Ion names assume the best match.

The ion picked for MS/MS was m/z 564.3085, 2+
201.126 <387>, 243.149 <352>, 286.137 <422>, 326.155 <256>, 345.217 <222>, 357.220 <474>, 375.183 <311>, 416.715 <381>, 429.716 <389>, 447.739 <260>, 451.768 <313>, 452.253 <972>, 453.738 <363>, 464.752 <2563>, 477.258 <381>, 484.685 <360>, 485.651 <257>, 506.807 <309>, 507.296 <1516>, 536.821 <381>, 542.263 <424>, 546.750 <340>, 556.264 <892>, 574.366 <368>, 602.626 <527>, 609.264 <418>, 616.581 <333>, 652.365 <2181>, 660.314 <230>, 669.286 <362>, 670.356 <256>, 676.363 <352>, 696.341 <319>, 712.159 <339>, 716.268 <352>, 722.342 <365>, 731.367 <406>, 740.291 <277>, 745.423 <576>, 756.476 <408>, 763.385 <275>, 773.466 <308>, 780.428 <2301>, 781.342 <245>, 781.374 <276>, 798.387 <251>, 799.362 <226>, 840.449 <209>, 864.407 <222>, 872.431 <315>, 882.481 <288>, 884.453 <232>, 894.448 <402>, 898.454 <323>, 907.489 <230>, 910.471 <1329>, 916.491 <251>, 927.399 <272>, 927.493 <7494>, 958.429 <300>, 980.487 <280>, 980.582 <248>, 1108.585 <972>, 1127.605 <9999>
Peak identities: y4 at 452.253, y5 at 652.365, y6 at 780.428, y7 at 927.493, b2 at 201.126, b5 at 676.363, b7 at 910.471, y6-17 at 763.385, a7 at 882.481
Ranking: {"SIFQK(lac)YAAK": 0.75}
Observed mass: 1126.602 Da

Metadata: The analysed material came from Mus musculus. The sample: material: kidney. The proteins had been digested by trypsin. The measurements were made on timsTOF Pro. Charge deconvolution was applied to those fragments whose charge was readable.